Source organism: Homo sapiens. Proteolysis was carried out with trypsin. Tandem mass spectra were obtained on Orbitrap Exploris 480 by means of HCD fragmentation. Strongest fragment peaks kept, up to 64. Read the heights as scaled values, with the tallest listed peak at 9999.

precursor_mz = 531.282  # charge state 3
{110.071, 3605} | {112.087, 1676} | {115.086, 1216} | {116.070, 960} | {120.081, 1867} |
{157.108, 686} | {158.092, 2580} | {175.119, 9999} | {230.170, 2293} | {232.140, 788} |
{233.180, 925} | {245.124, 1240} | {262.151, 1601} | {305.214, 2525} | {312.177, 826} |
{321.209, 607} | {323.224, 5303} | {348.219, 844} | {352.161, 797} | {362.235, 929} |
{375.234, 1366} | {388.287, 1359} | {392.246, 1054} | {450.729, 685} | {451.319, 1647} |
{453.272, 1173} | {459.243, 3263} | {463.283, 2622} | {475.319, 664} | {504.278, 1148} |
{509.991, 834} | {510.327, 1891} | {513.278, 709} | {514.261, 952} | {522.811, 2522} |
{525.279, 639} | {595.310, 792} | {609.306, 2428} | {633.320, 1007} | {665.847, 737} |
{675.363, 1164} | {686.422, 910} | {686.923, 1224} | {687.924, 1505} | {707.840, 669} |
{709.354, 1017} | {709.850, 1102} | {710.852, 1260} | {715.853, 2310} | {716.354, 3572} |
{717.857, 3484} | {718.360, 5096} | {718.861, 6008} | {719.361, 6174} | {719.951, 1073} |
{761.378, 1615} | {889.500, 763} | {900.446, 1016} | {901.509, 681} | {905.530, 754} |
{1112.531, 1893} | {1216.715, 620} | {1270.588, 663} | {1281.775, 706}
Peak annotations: y1 +R 175.119 | y2 +S 262.151 | y3 +I 375.234 | y4 +E 504.278 | y5 +E 633.320 | y6 +Q 761.378 | y7²⁺ +R 459.243 | b1 +(tmtpro)-S 392.246 | b2 +A 463.283 | b4 +PD 675.363 | b8²⁺ 609.306 | b9²⁺ +I 665.847 | y1-H2O 157.108 | y1-NH3 158.092 | y2-NH3 245.124 | y7-NH3 900.446 | y7-NH3²⁺ 450.729 | y9-NH3 1112.531 | prec-H2O³⁺ 525.279 | imm. R-NH3 112.087 | intact tag 305.214
Interpretation: (tmtpro)-SAPDRQEEISR
Estimated confidence: almost certain
Molecular formula: C59[13C]7H111N19[15N]2O24
Theoretical neutral mass: 1590.8286 Da
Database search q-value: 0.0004
Neutral mass: 1590.824 Da
Order not shown by the fragments: P3-D4